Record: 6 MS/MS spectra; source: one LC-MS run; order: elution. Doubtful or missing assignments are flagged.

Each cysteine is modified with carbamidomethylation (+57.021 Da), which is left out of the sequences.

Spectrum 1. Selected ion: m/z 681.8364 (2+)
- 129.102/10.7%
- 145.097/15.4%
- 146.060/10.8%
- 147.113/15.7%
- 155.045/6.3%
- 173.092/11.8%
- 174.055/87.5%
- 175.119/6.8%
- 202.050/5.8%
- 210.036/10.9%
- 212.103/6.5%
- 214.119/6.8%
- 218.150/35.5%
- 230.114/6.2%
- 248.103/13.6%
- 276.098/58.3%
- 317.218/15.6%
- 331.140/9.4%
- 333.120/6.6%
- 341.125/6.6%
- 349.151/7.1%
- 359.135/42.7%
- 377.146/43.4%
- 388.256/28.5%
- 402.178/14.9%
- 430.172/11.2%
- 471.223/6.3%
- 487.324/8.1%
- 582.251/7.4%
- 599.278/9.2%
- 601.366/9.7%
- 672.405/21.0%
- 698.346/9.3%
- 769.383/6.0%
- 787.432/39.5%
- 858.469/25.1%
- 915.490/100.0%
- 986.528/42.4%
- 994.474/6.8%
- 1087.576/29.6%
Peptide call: GW[+31.9898]TAGADANVAVAK, 0.90
Precursor mass error: +0.5 ppm
Peak annotations:
- 129.102/10.7% (y1-H2O)
- 145.097/15.4% (internal TA-CO)
- 146.060/10.8% (?)
- 147.113/15.7% (y1)
- 155.045/6.3% (?)
- 173.092/11.8% (internal TA)
- 174.055/87.5% (?)
- 175.119/6.8% (?)
- 202.050/5.8% (?)
- 210.036/10.9% (?)
- 212.103/6.5% (internal TAG-H2O)
- 214.119/6.8% (internal NV)
- 218.150/35.5% (y2)
- 230.114/6.2% (internal TAG)
- 248.103/13.6% (a2)
- 276.098/58.3% (b2)
- 317.218/15.6% (y3)
- 331.140/9.4% (?)
- 333.120/6.6% (?)
- 341.125/6.6% (?)
- 349.151/7.1% (a3)
- 359.135/42.7% (b3-H2O)
- 377.146/43.4% (b3)
- 388.256/28.5% (y4)
- 402.178/14.9% (?)
- 430.172/11.2% (b4-H2O)
- 471.223/6.3% (?)
- 487.324/8.1% (y5)
- 582.251/7.4% (?)
- 599.278/9.2% (?)
- 601.366/9.7% (y6)
- 672.405/21.0% (y7)
- 698.346/9.3% (?)
- 769.383/6.0% (?)
- 787.432/39.5% (y8)
- 858.469/25.1% (y9)
- 915.490/100.0% (y10)
- 986.528/42.4% (y11)
- 994.474/6.8% (?)
- 1087.576/29.6% (y12)

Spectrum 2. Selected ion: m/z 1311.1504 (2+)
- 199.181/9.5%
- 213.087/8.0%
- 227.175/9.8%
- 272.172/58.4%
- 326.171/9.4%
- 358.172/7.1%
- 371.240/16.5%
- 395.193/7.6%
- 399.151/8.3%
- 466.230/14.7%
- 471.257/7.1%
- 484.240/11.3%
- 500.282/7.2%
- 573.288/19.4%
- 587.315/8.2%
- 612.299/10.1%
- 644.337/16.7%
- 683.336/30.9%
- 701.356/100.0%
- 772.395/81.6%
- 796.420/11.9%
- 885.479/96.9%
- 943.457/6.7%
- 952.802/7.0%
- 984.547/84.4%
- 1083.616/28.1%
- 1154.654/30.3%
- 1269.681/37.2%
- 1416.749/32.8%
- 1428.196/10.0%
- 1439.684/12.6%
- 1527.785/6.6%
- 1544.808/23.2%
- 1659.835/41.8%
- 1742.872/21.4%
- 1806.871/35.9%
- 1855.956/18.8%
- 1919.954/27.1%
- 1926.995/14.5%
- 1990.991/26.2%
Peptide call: ETISAQALM[+15.9949]DQFDAVVLAGGSEVPR with an M+1 precursor, 0.99
Peak annotations:
- 199.181/9.5% (?)
- 213.087/8.0% (b2-H2O)
- 227.175/9.8% (?)
- 272.172/58.4% (y2)
- 326.171/9.4% (b3-H2O)
- 358.172/7.1% (internal SAQA)
- 371.240/16.5% (y3)
- 395.193/7.6% (?)
- 399.151/8.3% (?)
- 466.230/14.7% (?)
- 471.257/7.1% (?)
- 484.240/11.3% (b5-H2O)
- 500.282/7.2% (y4)
- 573.288/19.4% (?)
- 587.315/8.2% (y5)
- 612.299/10.1% (b6-H2O)
- 644.337/16.7% (y6)
- 683.336/30.9% (b7-H2O)
- 701.356/100.0% (?)
- 772.395/81.6% (y8)
- 796.420/11.9% (b8-H2O)
- 885.479/96.9% (y9)
- 943.457/6.7% (b9-H2O)
- 952.802/7.0% (?)
- 984.547/84.4% (y10)
- 1083.616/28.1% (y11)
- 1154.654/30.3% (y12)
- 1269.681/37.2% (y13)
- 1416.749/32.8% (y14)
- 1428.196/10.0% (?)
- 1439.684/12.6% (?)
- 1527.785/6.6% (y15-NH3)
- 1544.808/23.2% (y15)
- 1659.835/41.8% (y16)
- 1742.872/21.4% (y17-CH4SO)
- 1806.871/35.9% (y17)
- 1855.956/18.8% (y18-CH4SO)
- 1919.954/27.1% (b18)
- 1926.995/14.5% (y19-CH4SO)
- 1990.991/26.2% (y19)

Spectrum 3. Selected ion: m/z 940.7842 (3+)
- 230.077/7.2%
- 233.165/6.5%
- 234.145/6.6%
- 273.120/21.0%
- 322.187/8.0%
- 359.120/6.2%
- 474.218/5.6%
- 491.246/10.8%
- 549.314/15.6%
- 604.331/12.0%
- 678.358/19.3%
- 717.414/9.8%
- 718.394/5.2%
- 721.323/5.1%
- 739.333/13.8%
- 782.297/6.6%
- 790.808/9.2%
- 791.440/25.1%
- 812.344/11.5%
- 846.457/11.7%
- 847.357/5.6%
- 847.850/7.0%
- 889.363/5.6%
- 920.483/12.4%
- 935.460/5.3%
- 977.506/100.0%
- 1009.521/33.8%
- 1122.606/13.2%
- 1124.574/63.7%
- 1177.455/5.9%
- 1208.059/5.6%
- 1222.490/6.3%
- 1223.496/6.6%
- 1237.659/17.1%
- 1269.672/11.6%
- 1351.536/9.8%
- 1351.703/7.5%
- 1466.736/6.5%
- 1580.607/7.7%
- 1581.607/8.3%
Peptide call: LDLSM[+15.9949]YPVQDDQEFIYELLQESK with an M+1 precursor, 0.90
Peak annotations:
- 230.077/7.2% (?)
- 233.165/6.5% (?)
- 234.145/6.6% (y2)
- 273.120/21.0% (?)
- 322.187/8.0% (?)
- 359.120/6.2% (internal QDD)
- 474.218/5.6% (y4-NH3)
- 491.246/10.8% (y4)
- 549.314/15.6% (?)
- 604.331/12.0% (y5)
- 678.358/19.3% (?)
- 717.414/9.8% (y6)
- 718.394/5.2% (?)
- 721.323/5.1% (b6-H2O)
- 739.333/13.8% (b6)
- 782.297/6.6% (?)
- 790.808/9.2% (?)
- 791.440/25.1% (?)
- 812.344/11.5% (?)
- 846.457/11.7% (y7)
- 847.357/5.6% (?)
- 847.850/7.0% (?)
- 889.363/5.6% (?)
- 920.483/12.4% (?)
- 935.460/5.3% (b8)
- 977.506/100.0% (?)
- 1009.521/33.8% (y8)
- 1122.606/13.2% (y9)
- 1124.574/63.7% (?)
- 1177.455/5.9% (?)
- 1208.059/5.6% (?)
- 1222.490/6.3% (?)
- 1223.496/6.6% (?)
- 1237.659/17.1% (?)
- 1269.672/11.6% (y10)
- 1351.536/9.8% (?)
- 1351.703/7.5% (?)
- 1466.736/6.5% (?)
- 1580.607/7.7% (?)
- 1581.607/8.3% (?)

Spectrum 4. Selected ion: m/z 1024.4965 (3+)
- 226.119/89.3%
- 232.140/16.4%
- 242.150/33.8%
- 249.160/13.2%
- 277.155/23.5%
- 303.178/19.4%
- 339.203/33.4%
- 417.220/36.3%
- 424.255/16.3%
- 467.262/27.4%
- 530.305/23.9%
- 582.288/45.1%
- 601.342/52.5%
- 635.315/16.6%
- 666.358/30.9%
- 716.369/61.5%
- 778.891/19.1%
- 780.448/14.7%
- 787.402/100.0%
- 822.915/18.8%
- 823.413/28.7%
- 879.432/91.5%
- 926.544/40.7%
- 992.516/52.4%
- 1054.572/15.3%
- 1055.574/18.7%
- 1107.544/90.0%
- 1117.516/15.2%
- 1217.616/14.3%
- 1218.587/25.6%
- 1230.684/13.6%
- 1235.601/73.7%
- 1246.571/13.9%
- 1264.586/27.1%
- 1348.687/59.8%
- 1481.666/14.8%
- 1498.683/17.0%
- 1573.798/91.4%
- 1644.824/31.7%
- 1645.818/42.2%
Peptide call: LQTVLDDW[+31.9898]NFYAPQLQDLYDALNAGR, 0.80; or something else, 0.20
Peak annotations:
- 226.119/89.3% (internal PQ)
- 232.140/16.4% (y2)
- 242.150/33.8% (b2)
- 249.160/13.2% (internal LY-CO)
- 277.155/23.5% (internal LY)
- 303.178/19.4% (y3)
- 339.203/33.4% (internal PQL)
- 417.220/36.3% (y4)
- 424.255/16.3% (b4-H2O)
- 467.262/27.4% (internal PQLQ)
- 530.305/23.9% (y5)
- 582.288/45.1% (internal PQLQD)
- 601.342/52.5% (y6)
- 635.315/16.6% (?)
- 666.358/30.9% (?)
- 716.369/61.5% (y7)
- 778.891/19.1% (y14-NH3²⁺)
- 780.448/14.7% (?)
- 787.402/100.0% (y14²⁺)
- 822.915/18.8% (y15²⁺)
- 823.413/28.7% (y15²⁺ M+1)
- 879.432/91.5% (y8)
- 926.544/40.7% (?)
- 992.516/52.4% (y9)
- 1054.572/15.3% (?)
- 1055.574/18.7% (?)
- 1107.544/90.0% (y10)
- 1117.516/15.2% (b9)
- 1217.616/14.3% (?)
- 1218.587/25.6% (?)
- 1230.684/13.6% (?)
- 1235.601/73.7% (y11)
- 1246.571/13.9% (b10-H2O)
- 1264.586/27.1% (b10)
- 1348.687/59.8% (y12)
- 1481.666/14.8% (b12-NH3)
- 1498.683/17.0% (b12)
- 1573.798/91.4% (y14)
- 1644.824/31.7% (y15)
- 1645.818/42.2% (y15 M+1)

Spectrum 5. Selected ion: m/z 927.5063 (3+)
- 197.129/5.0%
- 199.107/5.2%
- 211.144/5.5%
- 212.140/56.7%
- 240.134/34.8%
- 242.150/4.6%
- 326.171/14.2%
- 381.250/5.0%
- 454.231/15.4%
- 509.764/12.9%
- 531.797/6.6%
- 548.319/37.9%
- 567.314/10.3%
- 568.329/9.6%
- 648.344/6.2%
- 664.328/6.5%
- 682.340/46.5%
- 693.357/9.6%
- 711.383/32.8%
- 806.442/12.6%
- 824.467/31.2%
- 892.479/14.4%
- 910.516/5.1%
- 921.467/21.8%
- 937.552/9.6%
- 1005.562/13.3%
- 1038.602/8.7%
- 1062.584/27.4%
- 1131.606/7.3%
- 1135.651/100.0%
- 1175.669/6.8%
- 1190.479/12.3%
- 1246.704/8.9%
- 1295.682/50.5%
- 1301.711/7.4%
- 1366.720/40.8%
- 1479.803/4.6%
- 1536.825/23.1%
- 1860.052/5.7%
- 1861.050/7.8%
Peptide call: [+26.0157]-NVPVEQLDPLLGIACPTILYPYLR, 0.70; or something else, 0.30
Peak annotations:
- 197.129/5.0% (internal VP)
- 199.107/5.2% (internal PT)
- 211.144/5.5% (internal PL)
- 212.140/56.7% (a2)
- 240.134/34.8% (b2)
- 242.150/4.6% (internal QL)
- 326.171/14.2% (internal PVE)
- 381.250/5.0% (internal PLLG)
- 454.231/15.4% (internal PVEQ)
- 509.764/12.9% (?)
- 531.797/6.6% (?)
- 548.319/37.9% (y4)
- 567.314/10.3% (internal PVEQL)
- 568.329/9.6% (y9²⁺)
- 648.344/6.2% (y10²⁺)
- 664.328/6.5% (?)
- 682.340/46.5% (internal PVEQLD)
- 693.357/9.6% (b6)
- 711.383/32.8% (y5)
- 806.442/12.6% (b7)
- 824.467/31.2% (y6)
- 892.479/14.4% (?)
- 910.516/5.1% (?)
- 921.467/21.8% (b8)
- 937.552/9.6% (y7)
- 1005.562/13.3% (?)
- 1038.602/8.7% (y8)
- 1062.584/27.4% (?)
- 1131.606/7.3% (b10)
- 1135.651/100.0% (y9)
- 1175.669/6.8% (?)
- 1190.479/12.3% (?)
- 1246.704/8.9% (?)
- 1295.682/50.5% (y10)
- 1301.711/7.4% (b12)
- 1366.720/40.8% (y11)
- 1479.803/4.6% (y12)
- 1536.825/23.1% (y13)
- 1860.052/5.7% (y16)
- 1861.050/7.8% (y16 M+1)

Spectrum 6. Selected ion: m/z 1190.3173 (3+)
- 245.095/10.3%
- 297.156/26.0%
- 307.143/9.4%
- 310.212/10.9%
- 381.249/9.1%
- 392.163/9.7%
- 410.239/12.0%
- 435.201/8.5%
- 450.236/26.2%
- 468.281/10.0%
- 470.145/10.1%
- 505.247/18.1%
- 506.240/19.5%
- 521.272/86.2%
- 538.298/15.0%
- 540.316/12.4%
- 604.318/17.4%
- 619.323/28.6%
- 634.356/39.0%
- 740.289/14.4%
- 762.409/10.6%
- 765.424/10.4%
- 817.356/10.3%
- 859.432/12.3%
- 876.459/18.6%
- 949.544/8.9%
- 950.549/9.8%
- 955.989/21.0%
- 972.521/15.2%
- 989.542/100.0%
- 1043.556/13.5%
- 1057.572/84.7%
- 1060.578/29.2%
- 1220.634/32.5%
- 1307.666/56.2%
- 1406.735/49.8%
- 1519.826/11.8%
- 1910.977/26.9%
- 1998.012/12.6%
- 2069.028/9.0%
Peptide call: QLPQALQNLALPVIASPM[+15.9949]FIVSYPELVLAQCK with an M+1 precursor, 0.90
Peak annotations:
- 245.095/10.3% (internal PM[+15.9949])
- 297.156/26.0% (internal PQA)
- 307.143/9.4% (y2)
- 310.212/10.9% (internal LPV)
- 381.249/9.1% (internal ALPV)
- 392.163/9.7% (internal PM[+15.9949]F)
- 410.239/12.0% (internal LPQA)
- 435.201/8.5% (y3)
- 450.236/26.2% (b4-NH3)
- 468.281/10.0% (internal PVIAS)
- 470.145/10.1% (?)
- 505.247/18.1% (internal PM[+15.9949]FI)
- 506.240/19.5% (y4)
- 521.272/86.2% (b5-NH3)
- 538.298/15.0% (b5)
- 540.316/12.4% (?)
- 604.318/17.4% (internal PM[+15.9949]FIV)
- 619.323/28.6% (y5)
- 634.356/39.0% (b6-NH3)
- 740.289/14.4% (?)
- 762.409/10.6% (b7-NH3)
- 765.424/10.4% (?)
- 817.356/10.3% (?)
- 859.432/12.3% (?)
- 876.459/18.6% (b8-NH3)
- 949.544/8.9% (?)
- 950.549/9.8% (?)
- 955.989/21.0% (y16²⁺)
- 972.521/15.2% (?)
- 989.542/100.0% (b9-NH3)
- 1043.556/13.5% (?)
- 1057.572/84.7% (y9)
- 1060.578/29.2% (b10-NH3)
- 1220.634/32.5% (y10)
- 1307.666/56.2% (y11)
- 1406.735/49.8% (y12)
- 1519.826/11.8% (y13)
- 1910.977/26.9% (y16)
- 1998.012/12.6% (y17)
- 2069.028/9.0% (y18)

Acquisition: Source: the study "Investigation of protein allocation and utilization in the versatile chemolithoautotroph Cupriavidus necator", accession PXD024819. The sample comes from Cupriavidus necator H16. Bead-beating lysis in urea/TEAB, DTT reduction, chloroacetamide alkylation, Lys-C and trypsin digestion, SPE cleanup; nanoLC C18 (50 cm) 90 min gradient on Q Exactive HF, data-dependent top-8 acquisition, label-free. Sample details: strain: H16 (DSM 428); genome: GCA_000009285.2; material: whole cells; setting: chemostat steady state; medium: minimal medium, ammonium limitation (fructose carbon source); dilution rate: 0.25 per hour. Peptides were produced with trypsin as the protease. Precursors were fragmented using HCD; instrument: Q Exactive HF.